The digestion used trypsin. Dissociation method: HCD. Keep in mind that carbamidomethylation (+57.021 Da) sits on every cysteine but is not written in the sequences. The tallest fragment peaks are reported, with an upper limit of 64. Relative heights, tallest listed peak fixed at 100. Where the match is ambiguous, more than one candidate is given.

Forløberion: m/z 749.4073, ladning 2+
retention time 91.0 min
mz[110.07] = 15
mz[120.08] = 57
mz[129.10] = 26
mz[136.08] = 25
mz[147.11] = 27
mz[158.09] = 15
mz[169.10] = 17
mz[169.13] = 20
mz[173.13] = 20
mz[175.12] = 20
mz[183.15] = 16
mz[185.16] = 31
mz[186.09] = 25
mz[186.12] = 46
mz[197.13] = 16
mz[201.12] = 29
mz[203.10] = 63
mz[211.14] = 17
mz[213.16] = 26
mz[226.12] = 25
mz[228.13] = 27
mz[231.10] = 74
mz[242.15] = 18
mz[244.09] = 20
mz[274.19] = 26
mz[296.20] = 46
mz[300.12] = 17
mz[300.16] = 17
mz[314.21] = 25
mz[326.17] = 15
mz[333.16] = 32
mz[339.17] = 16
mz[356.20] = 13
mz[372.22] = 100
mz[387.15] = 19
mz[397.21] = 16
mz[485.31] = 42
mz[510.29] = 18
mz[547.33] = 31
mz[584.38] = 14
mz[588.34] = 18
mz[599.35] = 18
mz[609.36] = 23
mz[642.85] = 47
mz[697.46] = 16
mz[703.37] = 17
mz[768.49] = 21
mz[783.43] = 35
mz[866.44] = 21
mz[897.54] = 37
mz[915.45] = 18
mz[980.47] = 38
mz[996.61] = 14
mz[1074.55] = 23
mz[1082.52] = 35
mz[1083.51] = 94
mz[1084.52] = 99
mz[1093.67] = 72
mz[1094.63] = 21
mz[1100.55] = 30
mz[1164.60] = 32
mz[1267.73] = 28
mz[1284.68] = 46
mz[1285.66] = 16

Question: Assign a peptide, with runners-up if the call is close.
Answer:
  TESSPVEALVLPQK	near certain

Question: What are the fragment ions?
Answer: 147.11 y1 +K; 372.22 y3 +PQ; 485.31 y4 +L; 584.38 y5 +V; 697.46 y6 +L; 768.49 y7 +A; 897.54 y8 +E; 996.61 y9 +V; 1093.67 y10 +P; 547.33 y10 2+; 1267.73 y12 +SS; 231.10 b2 +TE; 129.10 y1-H2O; 300.12 b3-H2O; 387.15 b4-H2O; 203.10 a2; 300.16 internal VEA; 326.17 internal PVE; 397.21 internal PVEA; 510.29 internal PVEAL; 609.36 internal PVEALV

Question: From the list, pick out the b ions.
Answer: b2.

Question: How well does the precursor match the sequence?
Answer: The calculated m/z comes out at 749.4116, for an error of -5.7 ppm.

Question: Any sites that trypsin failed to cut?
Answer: Count: 0.